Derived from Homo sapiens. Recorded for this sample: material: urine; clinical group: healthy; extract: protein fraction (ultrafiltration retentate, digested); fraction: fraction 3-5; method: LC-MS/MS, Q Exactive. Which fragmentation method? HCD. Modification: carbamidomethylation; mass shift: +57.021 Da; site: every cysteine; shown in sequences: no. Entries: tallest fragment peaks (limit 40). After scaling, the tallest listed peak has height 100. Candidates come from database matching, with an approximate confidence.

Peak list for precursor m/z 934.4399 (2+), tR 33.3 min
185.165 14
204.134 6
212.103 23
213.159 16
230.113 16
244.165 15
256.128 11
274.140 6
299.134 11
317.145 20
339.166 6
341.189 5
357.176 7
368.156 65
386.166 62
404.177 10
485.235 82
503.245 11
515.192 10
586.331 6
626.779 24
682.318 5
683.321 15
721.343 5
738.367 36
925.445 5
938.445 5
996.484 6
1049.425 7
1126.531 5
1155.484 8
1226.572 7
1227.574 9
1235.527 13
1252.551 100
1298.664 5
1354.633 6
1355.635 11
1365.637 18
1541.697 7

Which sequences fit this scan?
1. [Carbamyl]-SVSSVLPGCAEPWNHGK (prob. 99%)

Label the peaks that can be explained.
- 1252.551: y11
- 485.235: b5-H2O
- 386.166: b4-H2O
- 738.367: y6
- 626.779: y11++
- 212.103: b2-H2O
- 317.145: b3
- 1365.637: y12
- 213.159: int VL
- 230.113: b2
- 683.321: y12++
- 185.165: int VL-CO
- 1235.527: y11-NH3
- 503.245: b5
- 299.134: b3-H2O
- 256.128: int VSS-H2O
- 404.177: b4
- 515.192: int PGCAE
- 1227.574: b12
- 274.140: int VSS
- 204.134: y2
- 938.445: y8
- 341.189: y3
- 721.343: y6-NH3